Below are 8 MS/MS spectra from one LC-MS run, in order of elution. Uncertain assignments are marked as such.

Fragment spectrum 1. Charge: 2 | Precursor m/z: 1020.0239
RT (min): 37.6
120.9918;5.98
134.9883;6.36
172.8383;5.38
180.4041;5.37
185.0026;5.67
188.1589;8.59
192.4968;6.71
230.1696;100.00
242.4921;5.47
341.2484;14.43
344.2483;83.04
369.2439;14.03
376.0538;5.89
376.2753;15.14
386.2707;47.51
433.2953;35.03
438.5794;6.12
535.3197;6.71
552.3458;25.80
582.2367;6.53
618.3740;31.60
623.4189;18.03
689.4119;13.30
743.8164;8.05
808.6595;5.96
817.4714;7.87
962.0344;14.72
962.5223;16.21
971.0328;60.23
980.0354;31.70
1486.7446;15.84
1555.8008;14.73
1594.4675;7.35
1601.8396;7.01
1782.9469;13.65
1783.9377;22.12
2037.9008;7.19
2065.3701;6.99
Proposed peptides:
1. (tmt)-RPS(ph)VGSQSNQAGQGK(tmt) (confidence 50%)
2. (tmt)-RPSVGS(ph)QSNQAGQGK(tmt) (confidence 30%)
3. (tmt)-RPSVGSQS(ph)NQAGQGK(tmt) (confidence 20%)
Explained peaks (first sequence):
cleaved tag 230.17
y1 376.28
b1 386.27
y2 433.30
b3-H3PO4 552.35
y4 618.37
y5 689.41
y6 817.47
precursor-H3PO4²⁺ 971.03
y14-H3PO4 1555.80

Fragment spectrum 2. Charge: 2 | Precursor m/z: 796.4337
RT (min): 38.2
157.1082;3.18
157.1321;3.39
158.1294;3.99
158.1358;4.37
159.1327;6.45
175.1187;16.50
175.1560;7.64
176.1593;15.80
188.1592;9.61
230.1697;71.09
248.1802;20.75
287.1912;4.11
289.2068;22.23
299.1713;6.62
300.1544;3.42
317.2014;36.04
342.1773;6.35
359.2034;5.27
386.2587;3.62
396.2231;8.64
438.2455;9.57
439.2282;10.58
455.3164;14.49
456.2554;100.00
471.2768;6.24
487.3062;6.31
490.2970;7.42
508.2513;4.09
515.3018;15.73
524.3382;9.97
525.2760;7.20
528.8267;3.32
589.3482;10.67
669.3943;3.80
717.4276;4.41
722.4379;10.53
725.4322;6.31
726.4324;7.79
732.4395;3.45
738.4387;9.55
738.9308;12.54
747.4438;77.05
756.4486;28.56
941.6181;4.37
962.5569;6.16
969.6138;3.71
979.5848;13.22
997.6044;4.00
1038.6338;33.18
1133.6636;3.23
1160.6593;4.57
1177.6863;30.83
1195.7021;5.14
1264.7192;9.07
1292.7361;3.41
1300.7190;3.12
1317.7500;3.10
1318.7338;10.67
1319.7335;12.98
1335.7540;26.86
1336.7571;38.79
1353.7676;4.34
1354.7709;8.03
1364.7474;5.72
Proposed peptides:
1. (tmt)-SPTPK(tmt)S(ph)PPSR (confidence 99%)
Explained intensity: 59%
Explained peaks:
y1-H2O 157.11
y1 175.12
cleaved tag 230.17
a1 289.21
b1 317.20
y3-NH3 342.18
y3 359.20
a2 386.26
y4-H2O 438.25
y4-NH3 439.23
PK(tmt) internal 455.32
y4 456.26
a3 487.31
y7-H3PO4²⁺ 490.30
b3 515.30
y5-H3PO4 525.28
y9-H3PO4²⁺ 589.35
precursor-H3PO4²⁺ 747.44
a5 941.62
b5 969.61
y7-H3PO4 979.58
b6-H3PO4 1038.63
y9-H3PO4 1177.69

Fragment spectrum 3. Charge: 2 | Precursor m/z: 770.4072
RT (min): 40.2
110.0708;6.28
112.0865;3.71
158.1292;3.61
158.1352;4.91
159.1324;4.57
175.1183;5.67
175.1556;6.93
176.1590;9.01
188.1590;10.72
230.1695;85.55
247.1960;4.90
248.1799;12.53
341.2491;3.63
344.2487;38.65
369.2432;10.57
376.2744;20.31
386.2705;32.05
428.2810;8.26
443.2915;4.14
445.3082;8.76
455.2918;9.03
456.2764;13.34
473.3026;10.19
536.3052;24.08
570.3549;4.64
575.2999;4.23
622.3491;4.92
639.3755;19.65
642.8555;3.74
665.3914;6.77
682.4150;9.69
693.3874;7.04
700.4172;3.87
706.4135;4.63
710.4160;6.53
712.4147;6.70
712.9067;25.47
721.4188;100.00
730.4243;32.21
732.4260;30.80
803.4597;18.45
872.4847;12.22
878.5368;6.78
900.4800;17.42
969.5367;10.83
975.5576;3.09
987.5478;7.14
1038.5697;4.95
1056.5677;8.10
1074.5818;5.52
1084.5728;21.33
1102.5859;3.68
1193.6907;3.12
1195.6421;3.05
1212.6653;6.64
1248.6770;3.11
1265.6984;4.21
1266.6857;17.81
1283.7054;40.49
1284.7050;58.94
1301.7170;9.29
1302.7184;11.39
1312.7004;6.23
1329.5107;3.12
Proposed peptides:
1. (tmt)-RSPS(ph)APVC(cam)K(tmt) (confidence 99%)
Explained intensity: 47%
Explained peaks:
Imm-R-NH3 112.09
cleaved tag 230.17
y1 376.27
b1 386.27
a2 445.31
b2-H2O 455.29
b2-NH3 456.28
b2 473.30
y2 536.31
b3 570.35
b4-H3PO4 639.38
b5-H3PO4 710.42
precursor-H3PO4²⁺ 721.42
y4 732.43
y5 803.46
y6-H3PO4 872.48
y7-H3PO4 969.54
y8-H3PO4 1056.57

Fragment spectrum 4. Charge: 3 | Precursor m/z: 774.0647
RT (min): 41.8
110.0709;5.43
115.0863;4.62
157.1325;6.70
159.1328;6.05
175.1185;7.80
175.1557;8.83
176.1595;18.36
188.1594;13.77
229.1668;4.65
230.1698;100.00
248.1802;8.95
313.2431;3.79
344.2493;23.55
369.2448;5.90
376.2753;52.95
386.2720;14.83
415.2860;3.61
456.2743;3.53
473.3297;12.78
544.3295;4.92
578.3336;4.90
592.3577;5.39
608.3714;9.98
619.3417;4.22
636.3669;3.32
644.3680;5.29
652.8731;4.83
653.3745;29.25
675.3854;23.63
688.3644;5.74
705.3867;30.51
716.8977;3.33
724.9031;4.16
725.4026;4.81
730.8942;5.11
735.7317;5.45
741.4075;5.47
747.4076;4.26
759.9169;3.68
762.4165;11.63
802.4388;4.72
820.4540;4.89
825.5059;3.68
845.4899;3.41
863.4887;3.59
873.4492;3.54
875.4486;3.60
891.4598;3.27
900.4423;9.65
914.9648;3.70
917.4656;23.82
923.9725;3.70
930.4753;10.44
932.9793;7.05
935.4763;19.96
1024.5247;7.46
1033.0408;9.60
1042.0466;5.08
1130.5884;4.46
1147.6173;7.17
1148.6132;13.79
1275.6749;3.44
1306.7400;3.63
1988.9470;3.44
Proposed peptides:
1. (tmt)-RSYS(ph)PDGK(tmt)ESPSDK(tmt) (confidence 99%)
Explained intensity: 54%
Explained peaks:
cleaved tag 230.17
y1 376.28
b1 386.27
b2-NH3 456.27
GK(tmt)E internal 544.33
y3 578.33
a3 608.37
b3-NH3 619.34
b3 636.37
y8-H2O²⁺ 644.37
y8²⁺ 653.37
y4 675.39
b4-H3PO4 705.39
b9-H3PO4²⁺ 730.89
precursor-H3PO4³⁺ 741.41
y5 762.42
b5-H3PO4 802.44
y6-H2O 873.45
y12-H3PO4²⁺ 875.45
y6 891.46
b6-H3PO4 917.47
b13-H3PO4²⁺ 923.97

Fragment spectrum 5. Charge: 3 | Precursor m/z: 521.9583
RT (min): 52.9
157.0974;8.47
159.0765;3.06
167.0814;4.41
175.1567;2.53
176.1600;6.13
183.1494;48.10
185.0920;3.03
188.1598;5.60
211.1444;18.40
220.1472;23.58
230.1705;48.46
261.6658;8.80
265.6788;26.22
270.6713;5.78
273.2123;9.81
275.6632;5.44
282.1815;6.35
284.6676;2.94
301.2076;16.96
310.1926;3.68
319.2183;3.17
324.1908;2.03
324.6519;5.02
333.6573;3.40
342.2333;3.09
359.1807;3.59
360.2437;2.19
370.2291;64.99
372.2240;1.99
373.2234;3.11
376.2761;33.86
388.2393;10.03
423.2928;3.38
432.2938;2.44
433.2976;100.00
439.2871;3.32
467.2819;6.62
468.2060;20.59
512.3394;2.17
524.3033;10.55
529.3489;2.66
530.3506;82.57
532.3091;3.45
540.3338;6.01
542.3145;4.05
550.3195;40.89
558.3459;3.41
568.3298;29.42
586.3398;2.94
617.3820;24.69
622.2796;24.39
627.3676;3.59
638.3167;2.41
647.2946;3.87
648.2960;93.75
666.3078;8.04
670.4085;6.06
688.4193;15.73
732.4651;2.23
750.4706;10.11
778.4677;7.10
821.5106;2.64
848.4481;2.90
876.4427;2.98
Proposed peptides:
1. (ac)-LS(ph)EVLLVSAPGK(tmt) (confidence 55%)
2. (ac)-LSEVLLVS(ph)APGK(tmt) (confidence 35%)
Explained peaks (first sequence):
cleaved tag 230.17
y3²⁺ 265.68
y1 376.28
y2 433.30
y3-H2O 512.34
y3 530.35
y5-H2O 670.41
y5 688.42
b7-H3PO4 778.47
a7 848.45
b7 876.44

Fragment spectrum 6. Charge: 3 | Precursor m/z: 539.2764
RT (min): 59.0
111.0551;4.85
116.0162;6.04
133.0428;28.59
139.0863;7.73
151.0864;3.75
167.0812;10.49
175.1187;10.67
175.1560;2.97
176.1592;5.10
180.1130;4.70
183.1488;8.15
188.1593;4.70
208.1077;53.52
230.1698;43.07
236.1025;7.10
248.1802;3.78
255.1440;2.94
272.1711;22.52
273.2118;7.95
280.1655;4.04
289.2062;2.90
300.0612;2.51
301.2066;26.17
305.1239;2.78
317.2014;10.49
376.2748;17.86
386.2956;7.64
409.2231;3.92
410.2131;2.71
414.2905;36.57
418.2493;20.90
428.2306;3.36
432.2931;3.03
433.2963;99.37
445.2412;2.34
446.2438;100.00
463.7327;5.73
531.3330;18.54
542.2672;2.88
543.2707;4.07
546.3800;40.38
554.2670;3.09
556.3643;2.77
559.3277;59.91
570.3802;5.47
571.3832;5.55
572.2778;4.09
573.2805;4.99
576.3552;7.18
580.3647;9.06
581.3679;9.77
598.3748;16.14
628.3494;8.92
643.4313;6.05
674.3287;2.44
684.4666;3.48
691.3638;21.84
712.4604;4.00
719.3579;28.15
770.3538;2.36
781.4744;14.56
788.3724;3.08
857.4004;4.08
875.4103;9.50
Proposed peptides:
1. (tmt)-SELC(cam)SS(ph)PLGK(tmt) (confidence 80%)
2. (tmt)-SELC(cam)S(ph)SPLGK(tmt) (confidence 20%)
Explained peaks (first sequence):
Imm-C(cam) 133.04
cleaved tag 230.17
a1 289.21
b1 317.20
y1 376.27
a2 418.25
b2-H2O 428.23
y2 433.30
b2 446.24
a3 531.33
y3 546.38
b3 559.33
y4 643.43
a4 691.36
y5-H3PO4 712.46
b4 719.36
b5-H2O 788.37
b6-H3PO4 875.41

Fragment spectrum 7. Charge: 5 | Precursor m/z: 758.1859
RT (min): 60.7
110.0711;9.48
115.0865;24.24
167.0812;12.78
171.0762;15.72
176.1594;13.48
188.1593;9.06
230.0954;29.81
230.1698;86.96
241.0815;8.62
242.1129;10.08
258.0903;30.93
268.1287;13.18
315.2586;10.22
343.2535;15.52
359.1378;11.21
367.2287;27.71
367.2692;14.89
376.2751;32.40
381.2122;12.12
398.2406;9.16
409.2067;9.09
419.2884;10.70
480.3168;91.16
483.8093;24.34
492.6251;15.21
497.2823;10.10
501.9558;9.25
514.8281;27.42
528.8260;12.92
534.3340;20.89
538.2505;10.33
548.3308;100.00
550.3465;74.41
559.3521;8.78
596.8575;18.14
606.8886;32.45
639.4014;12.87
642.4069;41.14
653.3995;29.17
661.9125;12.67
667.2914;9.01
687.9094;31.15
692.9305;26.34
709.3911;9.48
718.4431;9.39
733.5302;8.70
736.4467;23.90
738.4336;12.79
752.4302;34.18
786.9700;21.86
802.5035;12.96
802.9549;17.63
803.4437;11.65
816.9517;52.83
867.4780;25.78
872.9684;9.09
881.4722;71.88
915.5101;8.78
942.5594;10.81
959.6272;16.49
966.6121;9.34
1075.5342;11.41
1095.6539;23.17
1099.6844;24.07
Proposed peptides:
1. (tmt)-HIK(tmt)EEPLS(ph)EEEPC(cam)TSTAIAS(ph)PEK(tmt)K(tmt) (confidence 99%)
Explained intensity: 72%
Explained peaks:
Imm-H 110.07
PC(cam)-CO internal 230.10
cleaved tag 230.17
PC(cam) internal 258.09
PC(cam)T internal 359.14
b1 367.23
y2²⁺ 367.27
y1 376.28
b6³⁺ 398.24
b3²⁺ 419.29
b2 480.32
b4²⁺ 483.81
y5-H3PO4²⁺ 514.83
b5²⁺ 548.33
y6-H3PO4²⁺ 550.35
b6²⁺ 596.86
y7-H3PO4²⁺ 606.89
y8-H3PO4²⁺ 642.41
b7²⁺ 653.40
b8-H3PO4²⁺ 687.91
y9-H3PO4²⁺ 692.93
y2 733.53
y10-H3PO4²⁺ 736.45
b9-H3PO4²⁺ 752.43
y11-H3PO4²⁺ 786.97
b10-H3PO4²⁺ 816.95
b11-H3PO4²⁺ 881.47
y13-H3PO4²⁺ 915.51
y4 959.63
b4 966.61
b5 1095.65
y6-H3PO4 1099.68

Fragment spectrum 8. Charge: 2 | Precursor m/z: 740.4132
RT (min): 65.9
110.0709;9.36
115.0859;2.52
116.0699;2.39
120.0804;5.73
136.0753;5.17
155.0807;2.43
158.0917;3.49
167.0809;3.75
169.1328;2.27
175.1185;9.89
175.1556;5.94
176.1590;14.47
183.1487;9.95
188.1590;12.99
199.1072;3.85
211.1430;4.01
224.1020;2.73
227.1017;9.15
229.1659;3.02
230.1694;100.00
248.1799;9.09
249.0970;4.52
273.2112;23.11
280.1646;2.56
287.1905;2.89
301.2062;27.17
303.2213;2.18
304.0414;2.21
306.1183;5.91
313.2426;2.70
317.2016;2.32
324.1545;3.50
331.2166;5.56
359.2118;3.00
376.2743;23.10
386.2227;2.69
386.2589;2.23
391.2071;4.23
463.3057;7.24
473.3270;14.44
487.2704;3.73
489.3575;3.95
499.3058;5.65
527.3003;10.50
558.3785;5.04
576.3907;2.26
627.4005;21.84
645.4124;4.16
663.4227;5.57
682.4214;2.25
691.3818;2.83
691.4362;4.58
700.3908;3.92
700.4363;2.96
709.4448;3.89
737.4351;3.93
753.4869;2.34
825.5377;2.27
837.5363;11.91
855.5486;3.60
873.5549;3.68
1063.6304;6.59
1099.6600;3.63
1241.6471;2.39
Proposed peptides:
1. (tmt)-APEPLS(ph)SLK(tmt) (confidence 80%)
2. (tmt)-APEPLSS(ph)LK(tmt) (confidence 20%)
Explained peaks (first sequence):
cleaved tag 230.17
a1 273.21
b1 301.21
PEP internal 324.15
y1 376.27
y2 489.36
a3 499.31
b3 527.30
y3-H2O 558.38
y3 576.39
y4-H3PO4 645.41
a5 709.44
b5 737.44
y6-H3PO4 855.55

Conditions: The sample originates from Homo sapiens. Recorded for this sample: strain: KKU-100; material: biliary tract cancer cells; extract: IMAC phosphopeptide enrichment. Cleavage enzyme: trypsin. Analysis was carried out on Q Exactive.